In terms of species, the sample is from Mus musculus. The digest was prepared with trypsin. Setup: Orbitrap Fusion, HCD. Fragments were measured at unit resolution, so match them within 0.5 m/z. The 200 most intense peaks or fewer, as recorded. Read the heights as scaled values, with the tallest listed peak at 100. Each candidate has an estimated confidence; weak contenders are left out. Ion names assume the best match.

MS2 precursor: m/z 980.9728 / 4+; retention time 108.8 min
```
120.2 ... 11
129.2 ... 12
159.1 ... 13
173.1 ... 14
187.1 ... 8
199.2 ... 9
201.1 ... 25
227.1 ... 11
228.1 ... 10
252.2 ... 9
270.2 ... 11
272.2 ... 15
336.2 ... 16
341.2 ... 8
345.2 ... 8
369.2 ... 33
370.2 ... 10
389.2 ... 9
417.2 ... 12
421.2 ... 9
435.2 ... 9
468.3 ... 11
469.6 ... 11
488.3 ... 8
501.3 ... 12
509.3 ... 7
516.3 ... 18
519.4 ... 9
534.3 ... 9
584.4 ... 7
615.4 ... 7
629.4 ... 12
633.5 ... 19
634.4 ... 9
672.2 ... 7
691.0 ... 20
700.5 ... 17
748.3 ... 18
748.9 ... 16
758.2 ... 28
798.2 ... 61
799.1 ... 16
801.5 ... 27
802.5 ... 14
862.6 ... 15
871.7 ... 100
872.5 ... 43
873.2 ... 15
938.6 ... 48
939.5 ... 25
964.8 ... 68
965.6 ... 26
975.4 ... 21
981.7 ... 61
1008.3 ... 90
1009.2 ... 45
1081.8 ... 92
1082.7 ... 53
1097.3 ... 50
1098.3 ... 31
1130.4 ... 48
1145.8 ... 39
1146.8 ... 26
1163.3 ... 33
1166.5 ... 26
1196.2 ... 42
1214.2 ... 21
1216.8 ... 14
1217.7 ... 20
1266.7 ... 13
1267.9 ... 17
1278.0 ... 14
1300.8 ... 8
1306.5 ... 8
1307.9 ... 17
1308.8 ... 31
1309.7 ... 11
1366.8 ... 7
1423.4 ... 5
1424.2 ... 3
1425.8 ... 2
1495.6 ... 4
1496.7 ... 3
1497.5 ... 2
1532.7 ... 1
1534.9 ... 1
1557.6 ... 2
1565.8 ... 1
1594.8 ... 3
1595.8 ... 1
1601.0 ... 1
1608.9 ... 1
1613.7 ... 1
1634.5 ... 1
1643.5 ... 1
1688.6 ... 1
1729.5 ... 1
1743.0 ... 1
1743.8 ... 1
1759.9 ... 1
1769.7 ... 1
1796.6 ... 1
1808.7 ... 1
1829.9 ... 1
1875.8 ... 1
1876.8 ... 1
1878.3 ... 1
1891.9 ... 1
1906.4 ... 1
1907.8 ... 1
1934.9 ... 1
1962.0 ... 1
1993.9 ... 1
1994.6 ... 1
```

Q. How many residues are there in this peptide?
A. The peptide is 34 residues long.

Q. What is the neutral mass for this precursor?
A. Neutral mass = 4 × (m/z − 1.00728) = 3919.862 Da.

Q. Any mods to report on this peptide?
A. Yes. On the peptide: dioxidation on C3.

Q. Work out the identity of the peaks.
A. 272.2 [y2 +PR], 501.3 [y4 +TQ], 629.4 [y5 +Q], 700.5 [y6 +A], 801.5 [y7 +T], 938.6 [y8 +H], 519.4 [y9(2+) +V], 1166.5 [y10 +E], 691.0 [y12(2+) +DV], 1495.6 [y13 +D], 1594.8 [y14 +V], 798.2 [y14(2+)], 871.7 [y15(2+) +F], 964.8 [y16(2+) +W], 1008.3 [y17(2+) +S], 1081.8 [y18(2+) +F], 1145.8 [y19(2+) +Q], 1423.4 [y24(2+)], 1097.3 [y28(3+)], 1163.3 [y30(3+) +VV], 1196.2 [y31(3+) +V], 201.1 [b2 +VT], 336.2 [b3 +C(diox)], 435.2 [b4 +V], 534.3 [b5 +V], 633.5 [b6 +V], 748.3 [b7 +D], 1306.5 [b12], 1993.9 [b18], 417.2 [b4-18], 516.3 [b5-18], 615.4 [b6-18], 173.1 [a2], 120.2 [immonium F], 159.1 [immonium W], 634.4 [b6 13C], 802.5 [y7 13C], 939.5 [y8 13C], 1496.7 [y13 13C], 1595.8 [y14 13C]

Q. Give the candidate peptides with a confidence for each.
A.
#1 VTC(diox)VVVDISKDDPEVQFSWFVDDVEVHTAQTQPR [good]

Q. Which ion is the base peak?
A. m/z 871.7 corresponds to y15(2+), i.e. the last 15 residues (FVDDVEVHTAQTQPR), charge 2+.

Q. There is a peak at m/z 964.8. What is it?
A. Ion: y16(2+). m/z: 964.8. Corresponds to the last 16 residues (WFVDDVEVHTAQTQPR), charge 2+.

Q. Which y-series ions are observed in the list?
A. y2, y4, y5, y6, y7, y8, y9, y10, y12, y13, y14, y15, y16, y17, y18, y19, y24, y28, y30 and y31.